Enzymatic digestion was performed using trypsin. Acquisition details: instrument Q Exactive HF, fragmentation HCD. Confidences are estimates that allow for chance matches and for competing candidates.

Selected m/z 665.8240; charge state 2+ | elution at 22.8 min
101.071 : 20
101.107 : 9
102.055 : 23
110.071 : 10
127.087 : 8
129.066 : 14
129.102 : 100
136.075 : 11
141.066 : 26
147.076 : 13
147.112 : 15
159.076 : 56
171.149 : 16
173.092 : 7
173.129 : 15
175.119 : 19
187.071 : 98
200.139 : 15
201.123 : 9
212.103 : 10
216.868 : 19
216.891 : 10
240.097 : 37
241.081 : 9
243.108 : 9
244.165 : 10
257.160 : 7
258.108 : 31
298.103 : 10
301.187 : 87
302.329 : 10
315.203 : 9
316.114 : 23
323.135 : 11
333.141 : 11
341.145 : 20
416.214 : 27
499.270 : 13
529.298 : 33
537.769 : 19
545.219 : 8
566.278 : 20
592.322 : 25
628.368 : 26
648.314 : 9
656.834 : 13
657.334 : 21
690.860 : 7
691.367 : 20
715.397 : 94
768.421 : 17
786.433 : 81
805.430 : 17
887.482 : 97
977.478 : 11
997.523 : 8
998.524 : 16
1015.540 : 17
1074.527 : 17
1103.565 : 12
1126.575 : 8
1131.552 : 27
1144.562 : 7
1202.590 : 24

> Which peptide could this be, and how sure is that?
GEEQTASVIDGPK
Chance of being right: 90%

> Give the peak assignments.
101.071 -> imm Q; 101.107 -> imm K; 102.055 -> imm E; 129.102 -> y1-18; 147.112 -> y1; 159.076 -> a2; 173.092 -> internal TA; 187.071 -> b2; 240.097 -> internal EQ-18; 244.165 -> y2; 258.108 -> internal EQ; 298.103 -> b3-18; 301.187 -> y3; 316.114 -> b3; 416.214 -> y4; 499.270 -> y10-18^2; 529.298 -> y5; 545.219 -> b5; 628.368 -> y6; 715.397 -> y7; 768.421 -> y8-18; 786.433 -> y8; 887.482 -> y9; 997.523 -> y10-18; 1015.540 -> y10; 1126.575 -> y11-18

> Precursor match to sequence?
Computed m/z 665.8279, giving -5.8 ppm error.

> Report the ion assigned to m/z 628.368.
m/z 628.368, ion y6, the last 6 residues (VIDGPK), charge 1+.